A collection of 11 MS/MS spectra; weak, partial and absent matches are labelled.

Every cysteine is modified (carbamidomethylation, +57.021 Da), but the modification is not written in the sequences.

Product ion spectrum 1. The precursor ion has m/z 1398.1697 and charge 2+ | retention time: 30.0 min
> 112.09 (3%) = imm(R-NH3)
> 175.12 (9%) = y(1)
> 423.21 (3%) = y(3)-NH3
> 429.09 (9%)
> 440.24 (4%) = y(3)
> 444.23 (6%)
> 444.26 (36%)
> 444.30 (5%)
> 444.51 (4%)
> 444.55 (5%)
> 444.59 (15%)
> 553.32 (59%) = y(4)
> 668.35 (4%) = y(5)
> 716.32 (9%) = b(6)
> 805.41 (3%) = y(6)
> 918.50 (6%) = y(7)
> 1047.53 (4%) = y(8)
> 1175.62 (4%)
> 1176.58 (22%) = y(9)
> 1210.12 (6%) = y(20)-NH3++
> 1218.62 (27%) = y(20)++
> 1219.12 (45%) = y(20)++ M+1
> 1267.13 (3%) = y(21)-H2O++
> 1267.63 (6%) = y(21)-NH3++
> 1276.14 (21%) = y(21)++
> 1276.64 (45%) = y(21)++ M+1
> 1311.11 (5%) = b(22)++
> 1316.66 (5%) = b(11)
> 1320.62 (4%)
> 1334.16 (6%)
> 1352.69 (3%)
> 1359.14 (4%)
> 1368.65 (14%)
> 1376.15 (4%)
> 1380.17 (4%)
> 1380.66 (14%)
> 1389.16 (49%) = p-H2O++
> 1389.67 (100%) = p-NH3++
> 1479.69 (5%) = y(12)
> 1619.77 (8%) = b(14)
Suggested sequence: EDDSIRPFKVETSDEEIHDLHQR - high

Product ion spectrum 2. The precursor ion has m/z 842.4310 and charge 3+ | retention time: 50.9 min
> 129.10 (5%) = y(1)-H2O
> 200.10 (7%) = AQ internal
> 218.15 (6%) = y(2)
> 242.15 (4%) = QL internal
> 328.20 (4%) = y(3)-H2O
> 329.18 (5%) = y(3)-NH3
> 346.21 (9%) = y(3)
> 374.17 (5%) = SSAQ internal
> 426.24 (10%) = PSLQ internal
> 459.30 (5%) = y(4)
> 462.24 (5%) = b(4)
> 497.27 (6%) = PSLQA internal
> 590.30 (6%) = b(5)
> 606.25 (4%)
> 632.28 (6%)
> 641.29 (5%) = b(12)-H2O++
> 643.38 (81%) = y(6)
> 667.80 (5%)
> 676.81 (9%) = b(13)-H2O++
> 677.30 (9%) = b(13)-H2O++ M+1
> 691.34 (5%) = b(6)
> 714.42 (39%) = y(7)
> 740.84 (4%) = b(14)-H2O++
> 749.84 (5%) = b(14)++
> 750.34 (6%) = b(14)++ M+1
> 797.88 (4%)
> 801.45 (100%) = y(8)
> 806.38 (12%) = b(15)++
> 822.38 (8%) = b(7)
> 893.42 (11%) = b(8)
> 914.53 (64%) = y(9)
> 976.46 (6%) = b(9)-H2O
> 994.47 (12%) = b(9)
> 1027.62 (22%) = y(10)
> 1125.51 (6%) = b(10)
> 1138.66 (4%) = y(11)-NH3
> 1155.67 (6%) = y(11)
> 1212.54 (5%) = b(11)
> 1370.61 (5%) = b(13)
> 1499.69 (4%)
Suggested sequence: DKAFQTMATMSSAQLISAPSLQAK - high

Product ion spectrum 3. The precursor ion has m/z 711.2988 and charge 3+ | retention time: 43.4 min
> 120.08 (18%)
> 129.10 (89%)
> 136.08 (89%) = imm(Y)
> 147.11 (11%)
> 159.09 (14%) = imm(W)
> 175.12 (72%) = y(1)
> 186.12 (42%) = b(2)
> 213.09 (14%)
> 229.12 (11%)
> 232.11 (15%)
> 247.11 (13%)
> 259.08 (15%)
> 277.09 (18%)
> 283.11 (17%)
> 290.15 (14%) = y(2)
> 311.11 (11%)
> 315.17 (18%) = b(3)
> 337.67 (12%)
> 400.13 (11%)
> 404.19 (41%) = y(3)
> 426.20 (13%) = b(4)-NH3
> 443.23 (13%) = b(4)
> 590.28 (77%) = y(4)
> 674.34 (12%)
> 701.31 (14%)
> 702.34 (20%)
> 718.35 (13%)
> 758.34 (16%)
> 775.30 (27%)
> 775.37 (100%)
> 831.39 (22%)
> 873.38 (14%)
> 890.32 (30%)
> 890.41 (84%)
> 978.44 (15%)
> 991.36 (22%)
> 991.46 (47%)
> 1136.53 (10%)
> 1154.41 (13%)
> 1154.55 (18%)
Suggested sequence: GKEQCVEM[Oxidation]YTDGQWNDR - fairly high

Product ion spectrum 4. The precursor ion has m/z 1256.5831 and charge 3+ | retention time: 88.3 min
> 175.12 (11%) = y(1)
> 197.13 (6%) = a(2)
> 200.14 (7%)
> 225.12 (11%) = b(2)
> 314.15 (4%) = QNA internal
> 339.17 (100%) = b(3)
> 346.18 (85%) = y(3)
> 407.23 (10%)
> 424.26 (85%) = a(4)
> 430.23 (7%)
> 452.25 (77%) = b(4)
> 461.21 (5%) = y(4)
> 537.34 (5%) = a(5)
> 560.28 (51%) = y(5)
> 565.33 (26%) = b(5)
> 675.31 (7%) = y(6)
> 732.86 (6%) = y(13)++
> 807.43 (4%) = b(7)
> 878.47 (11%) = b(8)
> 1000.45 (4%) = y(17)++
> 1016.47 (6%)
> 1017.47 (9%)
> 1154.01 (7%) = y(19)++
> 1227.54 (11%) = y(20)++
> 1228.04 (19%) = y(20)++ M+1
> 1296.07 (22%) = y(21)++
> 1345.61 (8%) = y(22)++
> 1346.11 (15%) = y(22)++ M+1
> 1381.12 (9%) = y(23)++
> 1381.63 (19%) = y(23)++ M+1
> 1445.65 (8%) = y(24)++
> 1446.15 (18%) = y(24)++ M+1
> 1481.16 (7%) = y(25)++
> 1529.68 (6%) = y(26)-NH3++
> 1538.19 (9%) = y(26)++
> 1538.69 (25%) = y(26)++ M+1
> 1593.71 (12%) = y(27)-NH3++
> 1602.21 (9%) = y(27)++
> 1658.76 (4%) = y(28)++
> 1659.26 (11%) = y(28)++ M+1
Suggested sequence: [Gln->pyro-Glu]-QLNIIQNAEAVHFFCNYEESRGNYLVDVDGNR - high

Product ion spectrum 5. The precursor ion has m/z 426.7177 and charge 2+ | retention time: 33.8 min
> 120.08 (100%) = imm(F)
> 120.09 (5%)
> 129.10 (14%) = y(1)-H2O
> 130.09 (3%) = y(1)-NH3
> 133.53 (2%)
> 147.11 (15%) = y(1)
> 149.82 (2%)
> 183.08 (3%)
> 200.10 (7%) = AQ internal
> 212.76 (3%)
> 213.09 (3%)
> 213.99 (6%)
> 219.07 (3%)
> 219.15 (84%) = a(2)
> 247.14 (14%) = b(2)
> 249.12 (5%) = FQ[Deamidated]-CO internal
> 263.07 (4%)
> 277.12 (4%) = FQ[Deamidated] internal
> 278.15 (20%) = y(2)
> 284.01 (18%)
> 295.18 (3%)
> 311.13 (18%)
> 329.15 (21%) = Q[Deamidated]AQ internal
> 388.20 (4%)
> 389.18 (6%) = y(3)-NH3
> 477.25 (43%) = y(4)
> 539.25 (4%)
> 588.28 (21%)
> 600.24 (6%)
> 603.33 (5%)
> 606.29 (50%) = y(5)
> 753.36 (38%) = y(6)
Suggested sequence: VFQ[Deamidated]AQMK - high

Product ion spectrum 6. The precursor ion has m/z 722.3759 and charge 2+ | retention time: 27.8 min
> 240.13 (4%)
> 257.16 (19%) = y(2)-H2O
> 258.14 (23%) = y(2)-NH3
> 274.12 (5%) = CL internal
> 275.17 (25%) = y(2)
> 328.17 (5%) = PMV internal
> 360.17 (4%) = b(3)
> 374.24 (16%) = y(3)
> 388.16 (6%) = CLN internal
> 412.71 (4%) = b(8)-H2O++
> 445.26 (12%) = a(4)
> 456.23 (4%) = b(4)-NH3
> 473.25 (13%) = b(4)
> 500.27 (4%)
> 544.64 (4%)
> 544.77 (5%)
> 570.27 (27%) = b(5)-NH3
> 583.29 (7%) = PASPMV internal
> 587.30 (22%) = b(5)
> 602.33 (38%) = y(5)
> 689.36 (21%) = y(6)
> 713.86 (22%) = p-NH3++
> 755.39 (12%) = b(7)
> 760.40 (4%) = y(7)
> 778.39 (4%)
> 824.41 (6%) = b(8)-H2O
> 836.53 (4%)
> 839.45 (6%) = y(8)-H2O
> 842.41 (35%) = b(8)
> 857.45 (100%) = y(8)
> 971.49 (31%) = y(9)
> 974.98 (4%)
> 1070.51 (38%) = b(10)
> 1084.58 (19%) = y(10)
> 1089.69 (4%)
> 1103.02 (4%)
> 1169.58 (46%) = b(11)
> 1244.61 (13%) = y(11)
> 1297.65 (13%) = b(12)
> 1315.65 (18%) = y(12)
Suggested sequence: KACLNPASPMVQK - high

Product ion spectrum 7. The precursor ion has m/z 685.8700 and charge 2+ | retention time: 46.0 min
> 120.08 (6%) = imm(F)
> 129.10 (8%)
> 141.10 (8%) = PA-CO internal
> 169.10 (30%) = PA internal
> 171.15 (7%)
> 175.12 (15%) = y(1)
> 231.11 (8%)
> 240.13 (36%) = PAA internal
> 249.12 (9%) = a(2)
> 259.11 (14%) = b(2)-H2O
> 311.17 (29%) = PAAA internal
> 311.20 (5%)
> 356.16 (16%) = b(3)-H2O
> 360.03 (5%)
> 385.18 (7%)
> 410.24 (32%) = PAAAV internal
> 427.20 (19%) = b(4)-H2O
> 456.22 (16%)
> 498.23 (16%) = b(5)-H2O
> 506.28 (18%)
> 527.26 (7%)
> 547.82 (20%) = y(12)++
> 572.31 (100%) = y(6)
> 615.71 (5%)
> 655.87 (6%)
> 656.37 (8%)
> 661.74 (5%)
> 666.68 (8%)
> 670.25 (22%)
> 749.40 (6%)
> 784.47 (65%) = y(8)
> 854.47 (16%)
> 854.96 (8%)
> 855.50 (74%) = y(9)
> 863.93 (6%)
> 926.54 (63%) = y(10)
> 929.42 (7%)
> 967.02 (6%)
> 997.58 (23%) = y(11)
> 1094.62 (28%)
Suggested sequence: [Acetyl]-SFPAAAVLPTGAAR - fairly high

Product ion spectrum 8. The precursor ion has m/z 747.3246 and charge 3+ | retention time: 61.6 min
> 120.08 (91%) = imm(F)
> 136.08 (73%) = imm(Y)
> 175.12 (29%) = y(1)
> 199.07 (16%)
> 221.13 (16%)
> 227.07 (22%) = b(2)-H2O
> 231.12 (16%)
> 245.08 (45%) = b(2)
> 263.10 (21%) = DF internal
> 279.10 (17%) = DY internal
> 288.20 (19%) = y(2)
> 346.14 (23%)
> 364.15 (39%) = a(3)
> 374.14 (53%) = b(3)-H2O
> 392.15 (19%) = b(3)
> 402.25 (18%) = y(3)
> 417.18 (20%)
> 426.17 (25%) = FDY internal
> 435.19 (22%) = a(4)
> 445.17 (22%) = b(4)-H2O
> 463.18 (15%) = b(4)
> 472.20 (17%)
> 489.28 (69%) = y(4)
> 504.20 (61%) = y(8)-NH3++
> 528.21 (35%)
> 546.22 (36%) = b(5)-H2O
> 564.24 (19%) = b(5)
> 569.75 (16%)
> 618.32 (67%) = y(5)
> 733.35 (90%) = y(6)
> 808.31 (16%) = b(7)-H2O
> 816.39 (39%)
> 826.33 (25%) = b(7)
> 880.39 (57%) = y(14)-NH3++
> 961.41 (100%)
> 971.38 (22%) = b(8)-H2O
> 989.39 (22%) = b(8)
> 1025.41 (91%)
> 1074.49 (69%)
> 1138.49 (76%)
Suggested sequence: EDFATFDYILCMDESNLR isolated at M+1 - low; or EDFATFDYILCMDESN[Deamidated]LR - very low
The extra dalton could be deamidation or an isotope peak.

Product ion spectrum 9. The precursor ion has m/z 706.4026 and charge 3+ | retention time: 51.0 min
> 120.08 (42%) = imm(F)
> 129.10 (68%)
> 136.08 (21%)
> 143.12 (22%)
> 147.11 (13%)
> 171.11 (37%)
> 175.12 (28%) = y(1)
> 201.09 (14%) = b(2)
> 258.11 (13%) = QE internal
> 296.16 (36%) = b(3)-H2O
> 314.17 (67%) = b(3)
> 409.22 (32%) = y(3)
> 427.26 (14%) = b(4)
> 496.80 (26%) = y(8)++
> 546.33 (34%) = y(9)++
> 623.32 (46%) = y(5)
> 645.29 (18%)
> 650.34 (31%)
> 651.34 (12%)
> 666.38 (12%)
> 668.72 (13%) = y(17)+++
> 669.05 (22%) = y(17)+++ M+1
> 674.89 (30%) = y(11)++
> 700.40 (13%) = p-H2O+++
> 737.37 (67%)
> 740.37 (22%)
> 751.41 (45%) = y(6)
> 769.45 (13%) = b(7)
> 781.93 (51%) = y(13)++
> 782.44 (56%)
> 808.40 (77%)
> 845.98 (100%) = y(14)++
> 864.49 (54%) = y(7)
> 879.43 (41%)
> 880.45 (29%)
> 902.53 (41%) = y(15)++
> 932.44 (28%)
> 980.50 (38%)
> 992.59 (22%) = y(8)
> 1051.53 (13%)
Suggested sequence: [Acetyl]-ASLLKVDQEVKLKVDSFR - high

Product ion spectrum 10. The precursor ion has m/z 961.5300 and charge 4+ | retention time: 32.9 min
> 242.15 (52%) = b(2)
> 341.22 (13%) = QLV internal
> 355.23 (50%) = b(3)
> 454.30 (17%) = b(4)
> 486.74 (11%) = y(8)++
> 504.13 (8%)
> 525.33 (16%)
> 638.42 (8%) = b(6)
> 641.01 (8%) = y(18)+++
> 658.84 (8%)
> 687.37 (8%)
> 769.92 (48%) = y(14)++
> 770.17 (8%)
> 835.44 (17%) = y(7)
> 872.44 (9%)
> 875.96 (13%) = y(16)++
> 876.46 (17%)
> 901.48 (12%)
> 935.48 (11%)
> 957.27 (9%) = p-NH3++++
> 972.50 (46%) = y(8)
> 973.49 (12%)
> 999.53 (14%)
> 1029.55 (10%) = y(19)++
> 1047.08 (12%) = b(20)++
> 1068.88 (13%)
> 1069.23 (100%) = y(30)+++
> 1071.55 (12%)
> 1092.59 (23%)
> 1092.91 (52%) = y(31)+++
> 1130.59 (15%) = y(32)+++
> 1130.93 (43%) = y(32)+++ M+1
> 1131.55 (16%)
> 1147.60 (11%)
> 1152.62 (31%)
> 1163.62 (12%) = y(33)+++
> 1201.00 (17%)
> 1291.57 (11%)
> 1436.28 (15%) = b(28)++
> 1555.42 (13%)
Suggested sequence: LQLVLAPLHSLASQ[Deamidated]ALEHGLPDPGSLLVHSFQQLGR - low; or LQLVLAPLHSLASQALEHGLPDPGSLLVHSFQQLGR isolated at M+1 - very low
The extra dalton could be deamidation or an isotope peak.

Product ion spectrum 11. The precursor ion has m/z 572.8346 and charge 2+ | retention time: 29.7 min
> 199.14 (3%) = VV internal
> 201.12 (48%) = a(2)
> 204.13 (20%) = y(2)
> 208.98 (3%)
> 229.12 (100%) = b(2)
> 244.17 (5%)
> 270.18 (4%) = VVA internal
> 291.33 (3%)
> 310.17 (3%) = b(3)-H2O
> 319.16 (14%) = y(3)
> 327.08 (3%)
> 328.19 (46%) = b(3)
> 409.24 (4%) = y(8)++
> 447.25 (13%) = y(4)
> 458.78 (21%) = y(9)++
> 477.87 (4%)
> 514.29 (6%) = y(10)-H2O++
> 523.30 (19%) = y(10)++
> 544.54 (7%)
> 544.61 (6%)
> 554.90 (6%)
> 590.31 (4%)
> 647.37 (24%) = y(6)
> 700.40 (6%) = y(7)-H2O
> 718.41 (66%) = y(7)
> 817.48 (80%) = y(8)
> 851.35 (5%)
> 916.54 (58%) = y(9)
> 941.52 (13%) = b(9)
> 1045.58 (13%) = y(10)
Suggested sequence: VEVVASLKN[Deamidated]GK - high

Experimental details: The sample material stems from Homo sapiens. The proteins underwent trypsin digestion. Peptides were fragmented with HCD.